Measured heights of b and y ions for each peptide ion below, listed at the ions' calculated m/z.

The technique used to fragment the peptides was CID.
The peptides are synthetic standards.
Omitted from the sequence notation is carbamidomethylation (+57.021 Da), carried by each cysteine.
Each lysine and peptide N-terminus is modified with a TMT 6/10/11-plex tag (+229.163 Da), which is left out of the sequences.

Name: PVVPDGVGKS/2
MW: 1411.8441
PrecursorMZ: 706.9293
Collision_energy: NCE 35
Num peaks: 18
426.291 37 b2
444.753 2 y7 2+
463.308 3 y2
494.287 3 y8 2+
520.329 9 y3
525.360 58 b3
543.821 2 y9 2+
619.398 4 y4
622.413 3 b4
654.408 28 b9 2+
676.419 100 y5
737.440 44 b5
791.446 4 y6
888.499 75 y7
893.529 3 b7
950.551 2 b8
987.567 11 y8
1086.636 3 y9

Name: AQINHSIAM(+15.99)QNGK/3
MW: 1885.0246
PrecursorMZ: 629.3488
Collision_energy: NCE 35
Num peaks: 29
301.207 4 b1
338.203 4 y4 2+
376.276 13 y1
397.230 48 b5 2+
411.721 9 y5 2+
429.266 4 b2
433.297 63 y2
440.746 93 b6 2+
447.239 11 y6 2+
497.288 41 b7 2+
503.781 7 y7 2+
532.806 100 b8 2+
542.350 7 b3
547.340 74 y3
606.324 74 b9 2+
615.827 17 y9 2+
656.393 30 b4
670.353 41 b10 2+
675.399 48 y4
727.375 37 b11 2+
755.885 9 b12 2+
793.452 35 b5
822.434 33 y5
880.484 9 b6
893.471 52 y6
993.568 9 b7
1006.555 11 y7
1064.605 7 b8
1093.587 4 y8

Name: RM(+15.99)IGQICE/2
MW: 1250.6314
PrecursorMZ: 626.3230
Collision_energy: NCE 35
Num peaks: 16
308.091 75 y2
352.210 4 b4 2+
386.271 18 b1
416.239 26 b5 2+
421.175 19 y3
472.781 40 b6 2+
533.307 14 b2
549.234 40 y4
552.796 100 b7 2+
606.255 15 y5
646.391 16 b3
703.412 6 b4
719.339 10 y6
831.471 22 b5
866.375 5 y7
944.555 43 b6

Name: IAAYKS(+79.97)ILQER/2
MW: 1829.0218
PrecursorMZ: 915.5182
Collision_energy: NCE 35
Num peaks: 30
304.162 6 y2
329.698 5 y5 2+
343.254 41 b1
413.197 1 y6 2+
414.291 35 b2
432.220 15 y3
485.328 34 b3
503.328 3 b5 2+
545.304 44 y4
586.828 6 b6 2+
591.826 6 y7 2+
643.370 6 b7 2+
648.392 17 b4
658.388 100 y5
673.358 26 y8 2+
699.912 18 b8 2+
744.395 45 y10 2+
763.941 21 b9 2+
825.387 36 y6
828.462 47 b10 2+
1005.650 33 b5
1172.648 2 b6
1182.645 8 y7
1285.732 3 b7
1345.708 10 y8
1398.816 16 b8
1416.745 4 y9
1487.782 19 y10
1526.875 5 b9
1655.917 31 b10

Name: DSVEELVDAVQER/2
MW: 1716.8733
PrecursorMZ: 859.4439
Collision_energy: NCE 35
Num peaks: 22
345.197 13 b1
359.180 2 y6 2+
432.220 15 y3
529.777 4 y9 2+
531.289 15 y4
602.326 100 y5
643.833 7 y11 2+
660.340 24 b4
687.349 5 y12 2+
717.353 22 y6
789.383 38 b5
816.421 18 y7
902.467 31 b6
929.505 22 y8
1001.535 22 b7
1058.548 15 y9
1116.562 87 b8
1187.590 33 y10
1286.659 18 y11
1373.691 18 y12
1414.726 4 b11
1543.769 7 b12

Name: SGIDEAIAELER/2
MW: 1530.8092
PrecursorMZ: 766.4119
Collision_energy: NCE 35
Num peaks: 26
304.162 2 y2
317.202 6 b1
374.224 8 b2
401.227 1 y7 2+
417.246 20 y3
465.748 1 y8 2+
487.308 14 b3
523.262 1 y9 2+
546.288 7 y4
579.804 4 y10 2+
602.335 100 b4
608.314 4 y11 2+
617.325 14 y5
730.409 21 y6
731.377 36 b5
801.446 31 y7
802.414 49 b6
915.498 35 b7
930.489 84 y8
986.536 22 b8
1045.516 19 y9
1115.578 37 b9
1158.600 3 y10
1215.622 17 y11
1228.662 10 b10
1357.705 22 b11

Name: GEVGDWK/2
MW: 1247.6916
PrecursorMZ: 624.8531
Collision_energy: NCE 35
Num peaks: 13
287.192 3 b1
376.276 33 y1
416.234 16 b2
417.240 3 y5 2+
515.303 8 b3
562.355 96 y2
572.324 7 b4
677.382 4 y3
687.351 100 b5
734.403 12 y4
833.472 12 y5
873.430 3 b6
962.514 2 y6

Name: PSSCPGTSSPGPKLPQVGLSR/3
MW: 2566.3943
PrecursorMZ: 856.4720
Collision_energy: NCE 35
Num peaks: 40
327.223 3 b1
414.255 12 b2
432.257 9 y4
501.287 9 b3
531.325 6 y5
613.893 3 y9 2+
659.383 3 y6
661.318 30 b4
662.419 30 y10 2+
690.930 21 y11 2+
739.456 100 y12 2+
756.436 45 y7
758.370 6 b5
782.972 27 y13 2+
815.392 24 b6
826.488 30 y14 2+
849.948 15 b13 2+
869.520 9 y8
877.012 6 y15 2+
905.523 6 y16 2+
906.490 42 b14 2+
916.440 6 b7
954.049 39 y17 2+
955.016 6 b15 2+
1003.472 15 b8
1019.046 12 b16 2+
1068.580 12 b17 2+
1077.581 12 y19 2+
1090.504 30 b9
1097.091 15 b18 2+
1121.097 6 y20 2+
1153.633 6 b19 2+
1187.556 6 b10
1197.149 33 b20 2+
1226.778 6 y9
1244.578 6 b11
1323.831 6 y10
1380.852 6 y11
1477.905 15 y12
1564.937 6 y13

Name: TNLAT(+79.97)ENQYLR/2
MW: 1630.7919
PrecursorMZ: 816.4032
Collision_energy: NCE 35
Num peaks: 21
288.203 6 y2
331.218 14 b1
445.261 16 b2
451.266 24 y3
502.216 4 y7 2+
558.345 28 b3
579.325 28 y4
629.382 43 b4
651.298 6 y10 2+
693.368 87 y5
810.396 7 b5
822.410 100 y6
939.439 18 b6
1003.424 21 y7
1053.482 11 b7
1074.462 8 y8
1181.540 13 b8
1187.546 10 y9
1301.589 7 y10
1344.603 6 b9
1457.688 24 b10

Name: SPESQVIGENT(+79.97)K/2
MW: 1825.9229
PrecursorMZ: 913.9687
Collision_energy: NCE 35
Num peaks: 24
317.202 22 b1
376.276 80 y1
414.255 4 b2
535.278 1 y7 2+
543.298 28 b3
557.290 5 y2
599.308 6 y8 2+
630.330 10 b4
642.824 3 y9 2+
671.333 12 y3
707.345 24 y10 2+
755.871 17 y11 2+
758.388 29 b5
800.375 1 y4
857.397 100 y5
970.541 95 b7
1027.562 16 b8
1069.549 14 y7
1156.605 31 b9
1270.648 16 b10
1284.640 18 y9
1413.682 16 y10
1451.662 7 b11
1510.735 22 y11

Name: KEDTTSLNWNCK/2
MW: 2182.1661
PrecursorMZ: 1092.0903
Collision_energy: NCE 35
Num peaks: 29
376.276 5 y1
536.306 9 y2
575.797 3 y7 2+
587.428 20 b1
617.358 2 b7 2+
626.321 3 y8 2+
650.349 19 y3
674.380 4 b8 2+
716.471 22 b2
767.419 3 b9 2+
798.880 3 y11 2+
831.498 100 b3
836.429 31 y4
904.456 17 b11 2+
932.545 5 b4
950.472 24 y5
1033.593 20 b5
1063.556 19 y6
1120.625 5 b6
1150.588 19 y7
1233.709 7 b7
1251.635 7 y8
1347.752 17 b8
1352.683 92 y9
1467.710 18 y10
1533.831 18 b9
1596.753 6 y11
1647.874 5 b10
1807.905 3 b11